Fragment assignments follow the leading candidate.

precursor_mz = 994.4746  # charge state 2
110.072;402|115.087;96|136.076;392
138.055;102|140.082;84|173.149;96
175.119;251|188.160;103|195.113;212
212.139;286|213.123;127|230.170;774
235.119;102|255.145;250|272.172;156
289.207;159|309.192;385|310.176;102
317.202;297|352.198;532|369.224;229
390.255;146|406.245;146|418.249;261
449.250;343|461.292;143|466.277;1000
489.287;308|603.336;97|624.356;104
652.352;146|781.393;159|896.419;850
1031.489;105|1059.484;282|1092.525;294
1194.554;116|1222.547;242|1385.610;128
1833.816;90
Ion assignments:
y_1 175.12
y_2 272.17
y_3 369.22
y_4 466.28
y_5 603.34
y_8 1092.53
b_1 317.20
b_2 418.25
b_3 489.29
b_4 652.35
b_5 781.39
b_6 896.42
b_7 1059.48
b_8 1222.55
b_9 1385.61
y_2-NH3 255.15
y_3-NH3 352.20
y_4-NH3 449.25
a_1 289.21
a_2 390.26
a_3 461.29
a_4 624.36
a_7 1031.49
a_8 1194.55
internal PP 195.11
internal HP 235.12
imm H 110.07
imm Y 136.08
whole tag 230.17
Putative IDs:
1. (+229.16)-STAYEDYYYHPPPR: 99%
Formula: C90[13C]4H127N20[15N]O27; Calculated monoisotopic mass: 1986.9315 Da; Error: +1.6 ppm; Matched intensity: 84%; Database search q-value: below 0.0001; Organism: Homo sapiens; Order not fixed by the main ion series: none

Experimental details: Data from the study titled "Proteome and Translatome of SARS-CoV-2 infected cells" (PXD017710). The material is from Homo sapiens. Recorded for this sample: run type: fraction series; material: cells; fraction: 2. Enzyme: trypsin. Acquisition: HCD on Q Exactive HF.